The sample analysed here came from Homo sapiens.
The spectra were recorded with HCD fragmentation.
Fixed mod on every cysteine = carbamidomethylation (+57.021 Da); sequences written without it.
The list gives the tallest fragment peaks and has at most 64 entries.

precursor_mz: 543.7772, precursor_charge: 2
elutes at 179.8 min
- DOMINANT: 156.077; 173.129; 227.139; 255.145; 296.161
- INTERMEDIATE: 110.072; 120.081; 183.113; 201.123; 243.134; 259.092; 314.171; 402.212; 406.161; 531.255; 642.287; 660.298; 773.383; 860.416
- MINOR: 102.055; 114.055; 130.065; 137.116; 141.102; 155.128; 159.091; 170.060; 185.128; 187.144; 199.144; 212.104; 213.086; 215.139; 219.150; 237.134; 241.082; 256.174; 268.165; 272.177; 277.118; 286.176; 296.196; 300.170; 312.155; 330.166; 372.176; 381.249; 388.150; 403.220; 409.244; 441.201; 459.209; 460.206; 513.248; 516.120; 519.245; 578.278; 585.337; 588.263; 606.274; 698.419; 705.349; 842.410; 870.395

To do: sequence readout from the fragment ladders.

Precursor neutral mass is 1085.540 Da (m/z 543.7772, charge state 2+).

y series (read from the C-terminus; start 19.018, water plus a proton):
y1 156.077: +137.059 = H
y2 255.145: +99.068 = V
y3 402.212: +147.067 = F
y4 531.255: +129.043 = E
y5 660.298: +129.043 = E
y6 773.383: +113.085 = L/I
y7 860.416: +87.033 = S
The whole peptide (MH+) lies 226.13 above the last y ion, matching an unread stretch

The b series goes from the N-terminus, and its starting value is a proton (1.007):
b1 114.055: +113.048 = A with the terminal +42.01
b2 227.139: +113.084 = L/I
b3 314.171: +87.032 = S

Assigned peptide [+42.0106]-ALSLEEFVH, theoretical mass 1085.539 Da. The mass differences alone cannot distinguish L from I.

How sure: confident, 99%
Peak labels:
E immonium 102.055
H immonium 110.072
b1 114.055
F immonium 120.081
y1 156.077
int(LS-CO) 173.129
int(LS-H2O) 183.113
a2 199.144
int(LS) 201.123
int(LE-CO) 215.139
b2 227.139
y2-H2O 237.134
int(EE-H2O) 241.082
int(LE) 243.134
y2 255.145
int(EE) 259.092
int(EF) 277.118
a3 286.176
b3-H2O 296.161
int(SLE-H2O) 312.155
b3 314.171
int(SLE) 330.166
int(LEE) 372.176
int(EEF-H2O) 388.150
y3 402.212
int(EEF) 406.161
b4-H2O 409.244
int(SLEE) 459.209
y4-H2O 513.248
int(LEEF) 519.245
y4 531.255
y5-H2O 642.287
y5 660.298
y6 773.383
y7-H2O 842.410
y7 860.416